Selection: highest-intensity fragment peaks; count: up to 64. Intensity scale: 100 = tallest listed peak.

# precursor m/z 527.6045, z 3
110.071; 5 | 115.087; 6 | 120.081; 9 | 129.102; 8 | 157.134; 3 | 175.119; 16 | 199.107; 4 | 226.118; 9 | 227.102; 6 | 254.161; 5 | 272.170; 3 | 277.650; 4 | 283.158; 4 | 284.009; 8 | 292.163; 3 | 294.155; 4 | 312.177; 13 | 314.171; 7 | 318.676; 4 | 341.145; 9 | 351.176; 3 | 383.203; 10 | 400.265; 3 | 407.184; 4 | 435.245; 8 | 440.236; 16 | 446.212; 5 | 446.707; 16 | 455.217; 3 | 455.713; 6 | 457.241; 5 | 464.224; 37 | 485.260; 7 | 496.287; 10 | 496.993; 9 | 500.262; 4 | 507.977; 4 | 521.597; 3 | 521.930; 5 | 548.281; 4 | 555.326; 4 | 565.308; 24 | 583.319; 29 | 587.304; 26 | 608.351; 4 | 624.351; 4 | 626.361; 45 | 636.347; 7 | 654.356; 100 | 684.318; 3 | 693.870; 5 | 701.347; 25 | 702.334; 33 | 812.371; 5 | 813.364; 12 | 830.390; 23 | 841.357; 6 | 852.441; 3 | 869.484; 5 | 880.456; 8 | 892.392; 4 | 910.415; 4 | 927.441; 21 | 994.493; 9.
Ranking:
1. RPEISAPQ[+0.9840]NFQHR, probability 95%
2. RPEISAPQN[+0.9840]FQHR, probability 5%
Positional isomers that this scan does not fully resolve.
Modified residues: deamidation on Q8 | Chemical formula: C68H105N23O21 | Monoisotopic mass: 1579.7855 Da | Error: +3.9 ppm | Share of listed intensity explained: 74% | Protein: Serine/threonine-protein kinase PAK 6 (PAK6, Q9NQU5) | Protein's organism: Homo sapiens
Assigned peaks (top candidate):
- imm H, 110.071
- imm F, 120.081
- y1, 175.119
- int(PE-CO), 199.107
- int(PE), 227.102
- b2, 254.161
- b5-H2O²⁺, 283.158
- b5²⁺, 292.163
- y4²⁺, 294.155
- y2, 312.177
- b6-H2O²⁺, 318.676
- int(PQ[+0.9840]N), 341.145
- y5²⁺, 351.176
- b3, 383.203
- y6-NH3²⁺, 407.184
- y3, 440.236
- y7-NH3²⁺, 455.713
- y7²⁺, 464.224
- b4, 496.287
- p-H2O³⁺, 521.597
- p-NH3³⁺, 521.930
- a5, 555.326
- b5-H2O, 565.308
- b5, 583.319
- y4, 587.304
- a6, 626.361
- b6-H2O, 636.347
- b6, 654.356
- y5-NH3, 684.318
- y5, 701.347
- y6-NH3, 813.364
- y6, 830.390
- b8, 880.456
- y7-NH3, 910.415
- y7, 927.441
- b9, 994.493

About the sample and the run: The sample comes from Homo sapiens. Digest: trypsin. Fragmentation type: HCD.